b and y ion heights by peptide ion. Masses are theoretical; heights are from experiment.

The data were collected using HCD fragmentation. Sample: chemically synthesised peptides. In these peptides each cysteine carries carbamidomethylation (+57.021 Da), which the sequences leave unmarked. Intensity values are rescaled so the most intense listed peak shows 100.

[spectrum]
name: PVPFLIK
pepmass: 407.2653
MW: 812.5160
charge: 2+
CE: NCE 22
147.113[3%] <y1>
197.128[37%] <b2>
260.197[2%] <y2>
309.205[7%] <y5++>
358.739[1%] <y6++>
373.281[1%] <y3>
520.349[1%] <y4>
554.334[2%] <b5>
617.402[100%] <y5>
667.418[1%] <b6>
716.471[4%] <y6>

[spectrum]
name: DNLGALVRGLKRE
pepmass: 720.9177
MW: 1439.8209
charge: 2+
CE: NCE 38
148.060[6%] <y1>
230.077[97%] <b2>
304.162[11%] <y2>
343.161[10%] <b3>
379.735[2%] <y6++>
400.183[15%] <b4>
429.269[3%] <y7++>
432.257[5%] <y3>
471.220[10%] <b5>
485.811[3%] <y8++>
521.330[2%] <y9++>
545.341[3%] <y4>
549.841[6%] <y10++>
584.304[4%] <b6>
602.362[23%] <y5>
606.383[7%] <y11++>
647.391[14%] <b12++>
663.404[100%] <y12++>
758.463[1%] <y6>
839.473[6%] <b8>
857.532[2%] <y7>
896.495[2%] <b9>
1009.579[3%] <b10>
1098.674[3%] <y10>
1137.674[10%] <b11>

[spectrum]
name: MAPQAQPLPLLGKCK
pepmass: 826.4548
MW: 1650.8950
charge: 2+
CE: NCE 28
147.113[1%] <y1>
203.085[2%] <b2>
300.138[1%] <b3>
307.143[6%] <y2>
428.196[3%] <b4>
435.238[2%] <y3>
492.260[9%] <y4>
499.233[7%] <b5>
513.312[1%] <y9++>
605.344[4%] <y5>
612.860[1%] <y11++>
627.292[10%] <b6>
676.890[2%] <y12++>
718.428[1%] <y6>
724.345[1%] <b7>
725.416[100%] <y13++>
760.935[5%] <y14++>
815.481[18%] <y7>
837.429[2%] <b8>
928.565[2%] <y8>
1025.618[51%] <y9>
1047.566[1%] <b10>
1153.676[5%] <y10>
1160.650[1%] <b11>
1224.713[12%] <y11>
1352.772[1%] <y12>
1449.825[2%] <y13>

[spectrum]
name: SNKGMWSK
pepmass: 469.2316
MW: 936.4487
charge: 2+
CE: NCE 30
147.113[41%] <y1>
202.082[19%] <b2>
234.145[35%] <y2>
330.177[3%] <b3>
368.694[19%] <y6++>
387.199[5%] <b4>
420.224[22%] <y3>
425.716[19%] <y7++>
518.239[7%] <b5>
551.265[13%] <y4>
608.286[100%] <y5>
704.318[6%] <b6>
736.381[50%] <y6>
791.350[5%] <b7>
850.424[3%] <y7>

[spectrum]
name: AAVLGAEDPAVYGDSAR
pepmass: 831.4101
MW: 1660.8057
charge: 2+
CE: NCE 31
143.081[7%] <b2>
175.119[13%] <y1>
242.150[61%] <b3>
333.188[14%] <y3>
355.234[4%] <b4>
412.255[6%] <b5>
468.233[4%] <y9++>
483.293[5%] <b6>
505.237[9%] <y5>
668.300[29%] <y6>
710.839[2%] <y14++>
727.362[4%] <b8>
767.368[8%] <y7>
838.405[5%] <y8>
935.458[100%] <y9>
1050.485[22%] <y10>
1179.528[22%] <y11>
1250.565[16%] <y12>
1307.586[52%] <y13>
1420.670[8%] <y14>

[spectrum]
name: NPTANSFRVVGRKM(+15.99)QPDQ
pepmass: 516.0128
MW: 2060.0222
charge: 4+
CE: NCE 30
147.076[93%] <y1>
212.103[20%] <b2>
313.151[3%] <b3>
359.156[14%] <y3>
443.907[7%] <y11+++>
459.727[4%] <y7++>
492.930[12%] <y12+++>
521.940[57%] <y13+++>
525.612[3%] <b14+++>
537.772[5%] <y9++>
559.955[81%] <y14+++>
572.299[8%] <b11++>
583.634[71%] <y15+++>
587.306[12%] <y10++>
617.316[100%] <y16+++>
649.667[39%] <y17+++>
714.397[11%] <b13++>
839.428[4%] <y14++>
874.947[4%] <y15++>

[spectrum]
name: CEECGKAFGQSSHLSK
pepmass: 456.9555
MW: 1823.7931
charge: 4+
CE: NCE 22
147.113[17%] <y1>
290.081[49%] <b2>
347.229[14%] <y3>
416.223[69%] <y12+++>
422.220[18%] <y8++>
469.566[74%] <y13+++>
484.288[19%] <y4>
512.581[100%] <y14+++>
555.595[51%] <y15+++>
571.320[20%] <y5>
623.831[16%] <y12++>
658.352[40%] <y6>

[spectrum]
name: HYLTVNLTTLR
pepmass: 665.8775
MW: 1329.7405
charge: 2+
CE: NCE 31
175.119[7%] <y1>
288.203[1%] <y2>
301.130[81%] <b2>
389.251[2%] <y3>
414.214[10%] <b3>
421.232[1%] <b7++>
459.274[1%] <y8++>
490.298[4%] <y4>
515.261[3%] <b4>
597.348[1%] <y10++>
603.382[3%] <y5>
614.330[2%] <b5>
717.425[15%] <y6>
728.373[2%] <b6>
816.494[14%] <y7>
841.457[1%] <b7>
917.541[44%] <y8>
942.504[1%] <b8>
1030.625[100%] <y9>
1043.552[1%] <b9>
1193.689[46%] <y10>

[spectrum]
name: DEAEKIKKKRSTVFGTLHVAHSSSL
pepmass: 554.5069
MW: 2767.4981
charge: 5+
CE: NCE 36
110.071[100%] <immonium H>
132.102[40%] <y1>
219.134[29%] <y2>
245.077[31%] <b2>
301.151[2%] <y6++>
306.166[1%] <y3>
316.114[5%] <b3>
393.198[1%] <y4>
419.214[6%] <y8++>
419.219[6%] <y12+++>
445.157[2%] <b4>
475.756[2%] <y9++>
505.295[3%] <b13+++>
526.280[5%] <y10++>
530.257[3%] <y5>
554.318[72%] <b14+++>
607.007[3%] <b16+++>
628.325[3%] <y12++>
644.702[2%] <b17+++>
657.380[2%] <b11++>
686.336[3%] <b6>
690.388[5%] <b18+++>
695.064[2%] <y19+++>
700.362[5%] <y7>
723.411[2%] <b19+++>
732.759[1%] <y20+++>
747.090[4%] <b20+++>
757.438[3%] <b13++>
775.457[2%] <y21+++>
792.776[3%] <b21+++>
837.421[3%] <y8>
859.483[2%] <b15++>
910.007[5%] <b16++>
966.549[4%] <b17++>
1120.131[1%] <b20++>

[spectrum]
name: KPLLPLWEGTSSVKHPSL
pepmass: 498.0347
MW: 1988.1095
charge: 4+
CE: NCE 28
110.071[8%] <immonium H>
132.102[4%] <y1>
219.134[4%] <y2>
226.155[4%] <b2>
275.192[15%] <b5++>
316.187[42%] <y3>
319.178[1%] <y9+++>
339.239[14%] <b3>
384.224[1%] <y7++>
424.773[4%] <b7++>
427.740[6%] <y8++>
443.226[5%] <y12+++>
452.323[100%] <b4>
453.246[6%] <y4>
478.264[5%] <y9++>
506.775[36%] <y10++>
513.272[5%] <y14+++>
549.376[29%] <b5>
571.296[41%] <y11++>
581.341[6%] <y5>
662.460[67%] <b6>
664.336[54%] <y12++>
720.878[4%] <y13++>
767.441[6%] <y7>
769.404[2%] <y14++>
848.539[8%] <b7>
854.473[7%] <y8>
1012.542[10%] <y10>
1141.585[1%] <y11>